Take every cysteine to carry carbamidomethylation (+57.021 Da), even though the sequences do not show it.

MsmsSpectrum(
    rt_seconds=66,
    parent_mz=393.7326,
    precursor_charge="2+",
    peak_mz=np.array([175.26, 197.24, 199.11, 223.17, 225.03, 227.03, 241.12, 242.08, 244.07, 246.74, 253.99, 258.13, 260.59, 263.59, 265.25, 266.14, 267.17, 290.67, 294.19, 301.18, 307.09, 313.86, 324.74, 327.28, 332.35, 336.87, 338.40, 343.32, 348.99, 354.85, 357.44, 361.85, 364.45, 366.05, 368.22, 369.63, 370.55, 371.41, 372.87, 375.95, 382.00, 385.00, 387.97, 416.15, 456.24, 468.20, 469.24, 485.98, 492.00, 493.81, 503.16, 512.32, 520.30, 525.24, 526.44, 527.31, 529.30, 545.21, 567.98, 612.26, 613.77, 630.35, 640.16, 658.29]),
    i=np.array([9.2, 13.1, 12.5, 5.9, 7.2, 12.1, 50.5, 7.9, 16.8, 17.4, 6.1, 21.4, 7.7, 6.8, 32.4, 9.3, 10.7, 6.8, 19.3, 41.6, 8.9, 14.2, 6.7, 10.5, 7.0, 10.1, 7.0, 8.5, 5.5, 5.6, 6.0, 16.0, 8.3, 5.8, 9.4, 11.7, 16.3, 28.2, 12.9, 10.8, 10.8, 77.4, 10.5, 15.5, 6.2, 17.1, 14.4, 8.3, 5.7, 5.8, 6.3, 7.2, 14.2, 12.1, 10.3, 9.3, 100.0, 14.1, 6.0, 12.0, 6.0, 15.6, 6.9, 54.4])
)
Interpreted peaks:
175.26 y1
241.12 b2-NH3
244.07 y2-H2O
258.13 b2
265.25 y5++
327.28 a3
343.32 y6++
385.00 precursor-H2O++
468.20 b4
512.32 y5-NH3
525.24 b5
529.30 y5
612.26 b6
Proposed peptides:
1. TRPLGSR (prob. 0.70)
2. another sequence or form (prob. 0.30)

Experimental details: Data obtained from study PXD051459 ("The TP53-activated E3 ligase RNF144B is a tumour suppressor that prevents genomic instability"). Sample source (organism): Mus musculus. Conditions of this sample: material: oncogene-expressing (E1A, HRas G12V) mouse embryonic fibroblasts; genotype: control shRNA (Renilla); medium: DMEM with 10% FBS. Protein cleavage by trypsin. Which instrument and fragmentation? Orbitrap Eclipse and HCD. Fragment tolerance: 0.5 m/z.